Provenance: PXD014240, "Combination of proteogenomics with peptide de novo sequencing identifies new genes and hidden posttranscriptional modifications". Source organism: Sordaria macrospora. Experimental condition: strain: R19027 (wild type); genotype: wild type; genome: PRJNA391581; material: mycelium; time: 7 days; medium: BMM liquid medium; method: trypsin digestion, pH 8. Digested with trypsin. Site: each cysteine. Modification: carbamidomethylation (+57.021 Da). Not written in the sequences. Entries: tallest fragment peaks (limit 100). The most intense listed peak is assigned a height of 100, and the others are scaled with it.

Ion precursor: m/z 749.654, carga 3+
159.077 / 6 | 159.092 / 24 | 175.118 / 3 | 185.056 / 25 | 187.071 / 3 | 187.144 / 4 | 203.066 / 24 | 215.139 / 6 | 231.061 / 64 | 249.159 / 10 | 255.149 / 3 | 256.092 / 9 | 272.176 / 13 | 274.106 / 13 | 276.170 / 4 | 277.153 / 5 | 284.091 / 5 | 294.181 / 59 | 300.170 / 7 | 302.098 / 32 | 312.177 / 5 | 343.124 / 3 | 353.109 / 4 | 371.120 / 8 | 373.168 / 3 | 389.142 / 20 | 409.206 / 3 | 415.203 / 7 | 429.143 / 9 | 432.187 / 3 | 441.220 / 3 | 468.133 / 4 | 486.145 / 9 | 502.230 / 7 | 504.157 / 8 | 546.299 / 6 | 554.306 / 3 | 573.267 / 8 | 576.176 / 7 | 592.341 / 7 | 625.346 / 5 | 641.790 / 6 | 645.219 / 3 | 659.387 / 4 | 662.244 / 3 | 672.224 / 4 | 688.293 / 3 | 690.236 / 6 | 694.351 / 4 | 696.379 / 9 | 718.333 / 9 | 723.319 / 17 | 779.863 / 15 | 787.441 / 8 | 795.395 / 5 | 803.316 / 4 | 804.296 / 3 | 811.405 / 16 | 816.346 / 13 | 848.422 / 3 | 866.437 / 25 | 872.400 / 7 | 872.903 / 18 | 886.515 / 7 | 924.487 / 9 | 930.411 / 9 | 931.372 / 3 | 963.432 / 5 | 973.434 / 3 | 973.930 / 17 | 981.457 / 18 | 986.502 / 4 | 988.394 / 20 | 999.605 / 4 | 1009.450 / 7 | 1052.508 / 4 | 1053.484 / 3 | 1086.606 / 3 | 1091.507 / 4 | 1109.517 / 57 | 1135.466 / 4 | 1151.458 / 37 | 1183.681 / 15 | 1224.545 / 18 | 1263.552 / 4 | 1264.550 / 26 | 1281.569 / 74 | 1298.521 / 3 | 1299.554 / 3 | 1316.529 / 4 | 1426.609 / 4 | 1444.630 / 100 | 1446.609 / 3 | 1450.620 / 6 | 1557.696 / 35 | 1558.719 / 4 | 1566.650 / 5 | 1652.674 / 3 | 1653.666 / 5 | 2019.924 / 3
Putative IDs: {"DDASDWLYGDGADATREDFK": 0.99}
Calculated mass: 2245.9400 Da | Bonds covered: 15 of 19 | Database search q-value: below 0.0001 | Observed mass: 2245.940 Da | Order taken from the database: S4-D5, R16-E17, F19-K20
Labelled peaks:
1444.630 y13
1281.569 y12
231.061 b2
294.181 y2
1109.517 y10
1557.696 y14
302.098 b3
1264.550 y12-NH3
866.437 y7
203.066 a2
159.092 W immonium
389.142 internal SDW
981.457 y8
1224.545 y11
274.106 a3
272.176 internal WL-CO
486.145 b5-H2O
371.120 b4-H2O
504.157 b5
300.170 internal WL
502.230 internal SDWL
872.400 y15 2+
690.236 b6
159.077 internal AS
284.091 b3-H2O
277.153 y2-NH3
795.395 y6
672.224 b6-H2O
1052.508 y9
1426.609 y13-H2O
1091.507 y10-H2O
1263.552 y12-H2O
803.316 b7
276.170 y2-H2O
694.351 y5
973.434 y17 2+
187.071 internal DA
662.244 a6
409.206 y3
848.422 y7-H2O
Further peaks fit a co-eluting peptide: TLTPSLVQLGSQVR (2+), giving y1 175.118, b2 215.139, y5 546.299, y6 659.387, y7 787.441, y11 1183.681